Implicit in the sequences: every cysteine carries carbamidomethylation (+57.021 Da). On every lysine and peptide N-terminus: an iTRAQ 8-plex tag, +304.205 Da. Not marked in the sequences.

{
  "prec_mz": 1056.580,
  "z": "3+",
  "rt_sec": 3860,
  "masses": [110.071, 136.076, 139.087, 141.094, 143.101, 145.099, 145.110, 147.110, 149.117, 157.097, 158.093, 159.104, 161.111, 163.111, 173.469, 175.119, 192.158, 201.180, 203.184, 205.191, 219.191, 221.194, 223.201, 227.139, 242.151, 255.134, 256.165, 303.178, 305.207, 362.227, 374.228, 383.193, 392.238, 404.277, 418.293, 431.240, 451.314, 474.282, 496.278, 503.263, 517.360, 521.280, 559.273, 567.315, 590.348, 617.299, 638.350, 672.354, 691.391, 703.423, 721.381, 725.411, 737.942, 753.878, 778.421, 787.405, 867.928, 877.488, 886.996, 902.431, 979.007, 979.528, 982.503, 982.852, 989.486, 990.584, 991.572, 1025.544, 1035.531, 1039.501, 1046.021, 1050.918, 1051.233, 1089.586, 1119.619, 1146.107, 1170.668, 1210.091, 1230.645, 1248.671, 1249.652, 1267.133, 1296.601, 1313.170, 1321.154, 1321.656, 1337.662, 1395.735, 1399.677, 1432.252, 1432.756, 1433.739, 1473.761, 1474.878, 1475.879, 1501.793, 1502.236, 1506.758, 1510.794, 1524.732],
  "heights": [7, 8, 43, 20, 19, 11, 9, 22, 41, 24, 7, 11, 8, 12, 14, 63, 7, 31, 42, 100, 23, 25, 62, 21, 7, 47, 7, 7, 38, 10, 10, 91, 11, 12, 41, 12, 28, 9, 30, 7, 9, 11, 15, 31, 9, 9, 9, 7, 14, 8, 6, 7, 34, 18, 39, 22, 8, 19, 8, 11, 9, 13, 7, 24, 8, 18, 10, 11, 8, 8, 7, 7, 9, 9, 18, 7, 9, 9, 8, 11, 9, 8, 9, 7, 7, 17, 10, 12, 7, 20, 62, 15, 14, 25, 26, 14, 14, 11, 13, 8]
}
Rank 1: SEKEEKEFEELVSFIQQR
Chance of being right: 99%
Mods: only the fixed ones
Calculated mass: 3166.7278 Da
Explained intensity: 17%
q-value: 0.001
Protein's organism: Sus scrofa
Matched peaks: 158.093: y1-NH3; 175.119: y1; 303.178: y2; 392.238: b1; 431.240: y3; 521.280: b2; 691.391: y5; 753.878: y12-H2O^2+; 778.421: y6; 877.488: y7; 886.996: b7^2+; 990.584: y8; 1050.918: p-NH3^3+; 1089.586: b10^2+; 1119.619: y9; 1230.645: y10-H2O; 1248.671: y10; 1395.735: y11; 1506.758: y12-H2O

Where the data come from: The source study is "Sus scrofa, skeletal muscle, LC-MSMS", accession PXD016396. This one is from Sus scrofa domesticus. Sample conditions: run type: fraction series; strain: Duroc x Landrace x Large White crossbred; material: longissimus dorsi skeletal muscle; multiplexed diets: control (1.31% lysine), lysine deficiency (0.83% lysine), lysine rescue, pooled reference; fraction: 12. The digest was prepared with trypsin. Spectra were acquired by HCD fragmentation; the instrument was Orbitrap Fusion.